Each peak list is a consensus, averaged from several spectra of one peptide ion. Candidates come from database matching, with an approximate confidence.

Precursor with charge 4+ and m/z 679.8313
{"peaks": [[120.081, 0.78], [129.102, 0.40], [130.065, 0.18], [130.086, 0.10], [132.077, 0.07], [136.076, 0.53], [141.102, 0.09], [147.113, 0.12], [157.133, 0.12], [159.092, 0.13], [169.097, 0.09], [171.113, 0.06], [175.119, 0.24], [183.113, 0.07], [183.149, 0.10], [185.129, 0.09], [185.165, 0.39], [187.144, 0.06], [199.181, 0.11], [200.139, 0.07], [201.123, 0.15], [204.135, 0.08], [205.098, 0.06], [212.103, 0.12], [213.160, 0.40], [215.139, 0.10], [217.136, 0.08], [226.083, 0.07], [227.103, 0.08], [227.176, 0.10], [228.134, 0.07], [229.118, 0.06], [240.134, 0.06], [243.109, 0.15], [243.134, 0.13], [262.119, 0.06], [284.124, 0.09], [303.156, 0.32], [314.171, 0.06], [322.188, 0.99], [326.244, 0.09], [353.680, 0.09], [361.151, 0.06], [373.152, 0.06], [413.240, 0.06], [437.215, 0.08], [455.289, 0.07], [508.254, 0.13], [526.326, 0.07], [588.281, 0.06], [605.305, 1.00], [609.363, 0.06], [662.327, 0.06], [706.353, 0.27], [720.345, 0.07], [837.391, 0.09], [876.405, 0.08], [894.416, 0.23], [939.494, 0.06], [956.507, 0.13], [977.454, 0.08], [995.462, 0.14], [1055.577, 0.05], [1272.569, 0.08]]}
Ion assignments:
175.12,y1
322.19,y2
437.22,y3
508.25,y4
605.31,y5
303.16,y5++
706.35,y6
353.68,y6++
837.39,y7
894.42,y8
995.46,y9
1272.57,y12
213.16,b2
326.24,b3
455.29,b4
526.33,b5
956.51,b9
1055.58,b10
588.28,y5-NH3
876.41,y8-H2O
977.45,y9-H2O
609.36,b6-H2O
185.17,a2
141.10,int. PA-CO
169.10,int. PA
199.18,int. LI-CO
200.14,int. QV-CO
205.10,int. FG
215.14,int. IE-CO
227.18,int. LI
228.13,int. QV
243.11,int. NQ
243.13,int. IE
262.12,int. FGG
284.12,int. PAD
314.17,int. IEA
120.08,F immonium
136.08,Y immonium
Candidate peptides:
1. VLIEATSNQVNQFGGYTGMTPADFR (firm)
Calculated monoisotopic mass: 2715.2963 Da | Intensity explained: 75% | Bond coverage: 16 of 24 | Source protein: D-tagatose-1,6-bisphosphate aldolase subunit GatZ (gatZ, P0C8J8) | Position in protein: 41-65

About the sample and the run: The material is from Escherichia coli. Fragmentation type: HCD.